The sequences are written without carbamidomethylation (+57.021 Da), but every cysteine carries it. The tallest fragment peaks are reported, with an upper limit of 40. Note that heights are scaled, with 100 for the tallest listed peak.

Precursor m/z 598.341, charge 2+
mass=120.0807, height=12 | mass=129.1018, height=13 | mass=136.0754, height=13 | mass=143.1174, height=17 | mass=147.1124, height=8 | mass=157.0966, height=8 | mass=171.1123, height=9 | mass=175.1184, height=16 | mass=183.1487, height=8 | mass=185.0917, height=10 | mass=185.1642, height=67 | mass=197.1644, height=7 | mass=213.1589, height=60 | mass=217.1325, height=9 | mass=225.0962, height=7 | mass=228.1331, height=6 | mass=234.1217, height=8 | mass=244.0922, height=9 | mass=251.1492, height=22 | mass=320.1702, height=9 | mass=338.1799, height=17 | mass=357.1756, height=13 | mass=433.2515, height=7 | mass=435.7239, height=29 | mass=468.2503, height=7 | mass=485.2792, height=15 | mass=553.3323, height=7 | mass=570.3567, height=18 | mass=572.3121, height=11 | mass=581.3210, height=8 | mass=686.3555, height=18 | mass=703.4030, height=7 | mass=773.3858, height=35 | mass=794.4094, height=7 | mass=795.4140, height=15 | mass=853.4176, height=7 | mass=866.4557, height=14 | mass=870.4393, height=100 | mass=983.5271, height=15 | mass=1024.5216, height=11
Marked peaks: y1 = 175.1184, y4 = 485.2792, y5 = 572.3121, y6 = 686.3555, y7 = 773.3858, y8 = 870.4393, y8++ = 435.7239, y9 = 983.5271, b2 = 213.1589, y4-NH3 = 468.2503, y8-NH3 = 853.4176, a2 = 185.1642, internal PS-CO = 157.0966, internal PS = 185.0917
Shortlist:
#1 LVLPSNSPNVR (confidence 0.99)
PTMs: none
Formula: C52H90N16O16
Share of listed intensity explained: 58%
Bond coverage: 7 of 10
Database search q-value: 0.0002
Neutral mass: 1194.667 Da
Residues the ladder does not order: L1-V2, P8-V10

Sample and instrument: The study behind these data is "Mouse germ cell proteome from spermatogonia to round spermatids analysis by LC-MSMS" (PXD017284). Derived from Mus musculus. Proteomic profiling of mouse male germ cells isolated at nine sub-stages of spermatogenesis, from spermatogonia through meiosis to round spermatids. Each sample's peptides were split into five high-pH fractions and each fraction was analysed three times. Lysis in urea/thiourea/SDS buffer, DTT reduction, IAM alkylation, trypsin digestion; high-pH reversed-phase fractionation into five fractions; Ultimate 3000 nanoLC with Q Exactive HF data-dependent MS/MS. Sample conditions: material: male germ cells; fraction: fraction 5. Cleaved with trypsin. Acquired on Q Exactive HF with HCD.